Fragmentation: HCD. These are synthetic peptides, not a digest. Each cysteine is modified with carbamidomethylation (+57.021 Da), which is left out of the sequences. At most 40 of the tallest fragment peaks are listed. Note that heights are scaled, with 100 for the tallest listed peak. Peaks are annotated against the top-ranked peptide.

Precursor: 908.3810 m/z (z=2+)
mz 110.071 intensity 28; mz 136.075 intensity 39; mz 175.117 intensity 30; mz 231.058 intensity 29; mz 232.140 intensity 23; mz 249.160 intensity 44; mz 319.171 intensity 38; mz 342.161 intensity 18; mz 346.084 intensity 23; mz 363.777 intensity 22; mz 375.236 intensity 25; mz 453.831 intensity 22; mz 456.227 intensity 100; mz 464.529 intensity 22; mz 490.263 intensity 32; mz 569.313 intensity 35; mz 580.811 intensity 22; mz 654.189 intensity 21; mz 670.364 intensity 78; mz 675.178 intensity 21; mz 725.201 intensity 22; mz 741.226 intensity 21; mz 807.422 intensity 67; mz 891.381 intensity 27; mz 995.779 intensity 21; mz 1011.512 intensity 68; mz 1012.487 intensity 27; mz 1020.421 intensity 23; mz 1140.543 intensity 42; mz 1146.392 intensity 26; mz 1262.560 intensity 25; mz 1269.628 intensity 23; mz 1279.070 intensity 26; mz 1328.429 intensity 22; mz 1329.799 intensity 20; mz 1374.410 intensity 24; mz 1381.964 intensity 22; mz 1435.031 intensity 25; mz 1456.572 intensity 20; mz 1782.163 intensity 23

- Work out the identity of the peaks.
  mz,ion
175.117,y1
232.140,y2
319.171,y3
456.227,y4
569.313,y5
670.364,y6
807.422,y7
1011.512,y9
1140.543,y10
231.058,b2
346.084,b3
1146.392,b10
110.071,imm(H)

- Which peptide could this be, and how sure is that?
    DDDNSEEGFHTIHSGR 0.99

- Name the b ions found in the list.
  b2, b3 and b10.